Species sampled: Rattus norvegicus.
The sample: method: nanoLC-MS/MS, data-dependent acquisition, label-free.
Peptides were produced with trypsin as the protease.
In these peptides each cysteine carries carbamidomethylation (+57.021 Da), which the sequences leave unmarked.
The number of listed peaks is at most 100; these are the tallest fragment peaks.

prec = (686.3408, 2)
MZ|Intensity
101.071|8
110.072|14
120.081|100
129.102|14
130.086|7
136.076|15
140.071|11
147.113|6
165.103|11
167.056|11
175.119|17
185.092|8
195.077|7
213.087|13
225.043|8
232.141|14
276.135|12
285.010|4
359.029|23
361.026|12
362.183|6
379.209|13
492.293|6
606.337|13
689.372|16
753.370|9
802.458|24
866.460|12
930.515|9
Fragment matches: 101.071 is imm. Q, 120.081 is imm. F, 175.119 is y1, 213.087 is b2-H2O, 232.141 is y2, 276.135 is internal FQ, 362.183 is y3-NH3, 379.209 is y3, 492.293 is y4, 606.337 is y5, 689.372 is y6-CH4SO, 753.370 is y6, 802.458 is y7-CH4SO, 866.460 is y7, 930.515 is y8-CH4SO
Possible identities:
* ETFQLM(ox)NLFGR 99%
Elemental formula: C61H94N16O18S
Backbone bonds with an ion: 7 of 10
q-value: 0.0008
Source protein: Alpha-2u globulin (Mup5, Q9JJI2)
Position in protein: 131-141
Taxon: Rattus norvegicus
Neutral mass: 1370.667 Da
Peptide ends: one end was not made by the enzyme
Residues the ladder does not order: E1-Q4